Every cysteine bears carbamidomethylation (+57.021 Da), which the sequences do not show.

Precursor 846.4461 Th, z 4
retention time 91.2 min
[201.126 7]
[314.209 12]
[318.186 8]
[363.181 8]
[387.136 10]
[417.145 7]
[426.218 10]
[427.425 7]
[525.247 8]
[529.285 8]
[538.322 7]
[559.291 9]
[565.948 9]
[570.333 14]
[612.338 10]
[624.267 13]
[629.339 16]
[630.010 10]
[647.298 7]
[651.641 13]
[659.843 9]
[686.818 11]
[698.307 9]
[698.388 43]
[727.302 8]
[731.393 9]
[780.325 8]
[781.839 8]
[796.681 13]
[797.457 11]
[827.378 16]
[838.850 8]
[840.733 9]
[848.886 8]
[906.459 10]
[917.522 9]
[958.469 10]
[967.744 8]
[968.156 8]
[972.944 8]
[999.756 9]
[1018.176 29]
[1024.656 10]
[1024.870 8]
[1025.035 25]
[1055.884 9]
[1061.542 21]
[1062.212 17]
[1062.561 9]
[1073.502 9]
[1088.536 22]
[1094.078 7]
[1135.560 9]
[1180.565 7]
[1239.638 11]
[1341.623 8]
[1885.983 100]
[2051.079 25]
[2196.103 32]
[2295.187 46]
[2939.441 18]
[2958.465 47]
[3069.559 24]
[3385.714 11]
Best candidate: TVILNEGDFVVFYPGEVHKPLCAVGAPAQVR
Reliability: very likely
Theoretical neutral mass: 3381.7544 Da
Mass error: +0.3 ppm
Source protein: Toxin-antitoxin biofilm protein TabA (tabA, P0AF96)
Residues: 111-141
Organism: Escherichia coli
Neutral mass: 3381.755 Da
Order not fixed by the main ion series: T1-V2, L4-V10, P14-A23, G25-A26, P27-R31
Marked peaks:
201.126 b2
314.209 b3
570.333 y5
629.339 y18^3
698.388 y7
797.457 y8
1025.035 y19^2
1061.542 y29^3
1088.536 b10
1885.983 y18
2196.103 y20
2295.187 y21
2939.441 y27-NH3
3069.559 y28

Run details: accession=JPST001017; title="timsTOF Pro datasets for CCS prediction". Sample from Escherichia coli. Tryptic digest of E. coli proteins, SCX StageTip fractionation, LC-MS/MS on timsTOF Pro with trapped ion mobility. Conditions of this sample: run type: fraction series; extract: tryptic digest, SCX StageTip fractionation; fraction: SCX fraction 1. The protease used was trypsin. Data were collected on timsTOF Pro.